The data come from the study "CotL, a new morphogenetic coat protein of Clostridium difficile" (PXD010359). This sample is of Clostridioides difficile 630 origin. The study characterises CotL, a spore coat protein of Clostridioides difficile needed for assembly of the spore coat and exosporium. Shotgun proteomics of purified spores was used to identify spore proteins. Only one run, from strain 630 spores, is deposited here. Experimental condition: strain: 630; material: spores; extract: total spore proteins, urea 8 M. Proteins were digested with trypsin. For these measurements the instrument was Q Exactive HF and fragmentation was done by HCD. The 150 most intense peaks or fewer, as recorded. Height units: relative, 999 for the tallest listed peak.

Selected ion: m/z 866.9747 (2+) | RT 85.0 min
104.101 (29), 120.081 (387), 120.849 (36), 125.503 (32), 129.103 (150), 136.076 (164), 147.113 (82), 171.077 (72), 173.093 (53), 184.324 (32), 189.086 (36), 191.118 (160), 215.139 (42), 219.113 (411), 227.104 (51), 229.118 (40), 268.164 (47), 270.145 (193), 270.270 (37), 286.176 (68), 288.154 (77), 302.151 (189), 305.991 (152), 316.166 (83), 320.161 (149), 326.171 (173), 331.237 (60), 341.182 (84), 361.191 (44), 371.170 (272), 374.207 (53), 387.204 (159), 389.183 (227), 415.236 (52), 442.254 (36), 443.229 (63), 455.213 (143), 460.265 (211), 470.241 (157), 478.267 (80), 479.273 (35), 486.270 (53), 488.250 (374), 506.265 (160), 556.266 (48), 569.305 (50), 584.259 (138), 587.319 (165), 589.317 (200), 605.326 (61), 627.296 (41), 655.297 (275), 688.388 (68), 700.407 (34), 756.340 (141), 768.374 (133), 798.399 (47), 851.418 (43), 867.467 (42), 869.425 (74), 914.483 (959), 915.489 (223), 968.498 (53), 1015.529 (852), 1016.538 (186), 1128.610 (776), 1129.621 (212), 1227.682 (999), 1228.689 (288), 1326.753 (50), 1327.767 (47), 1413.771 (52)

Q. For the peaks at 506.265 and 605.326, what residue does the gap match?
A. Gap 99.061: valine (V), residue mass 99.068.

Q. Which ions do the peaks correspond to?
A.
147.113	y(1) +K
331.237	y(3) +AL
589.317	y(5) +EE
688.388	y(6) +V
914.483	y(8) +PE
1015.529	y(9) +T
1128.610	y(10) +I
1227.682	y(11) +V
1326.753	y(12) +V
1413.771	y(13) +S
219.113	b(2) +FA
320.161	b(3) +T
506.265	b(5) +SV
605.326	b(6) +V
129.103	y(1)-H2O
302.151	b(3)-H2O
389.183	b(4)-H2O
488.250	b(5)-H2O
587.319	b(6)-H2O
700.407	b(7)-H2O
191.118	a(2)
478.267	a(5)
171.077	internal TS-H2O
173.093	internal AT
189.086	internal TS
215.139	internal IT
227.104	internal PE
229.118	internal EV
268.164	internal SVV-H2O
270.145	internal TSV-H2O
286.176	internal SVV
288.154	internal TSV
326.171	internal PEV
455.213	internal PEVE
584.259	internal PEVEE
655.297	internal PEVEEA
120.081	immonium F
479.273	a(5) M+1
915.489	y(8) M+1
1016.538	y(9) M+1
1129.621	y(10) M+1
1228.689	y(11) M+1
1327.767	y(12) M+1

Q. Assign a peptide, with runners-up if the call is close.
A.
1) FATSVVITPEVEEALK | confident

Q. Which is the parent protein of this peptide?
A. Acetate kinase (ackA, Q18B36), residues 100 to 115.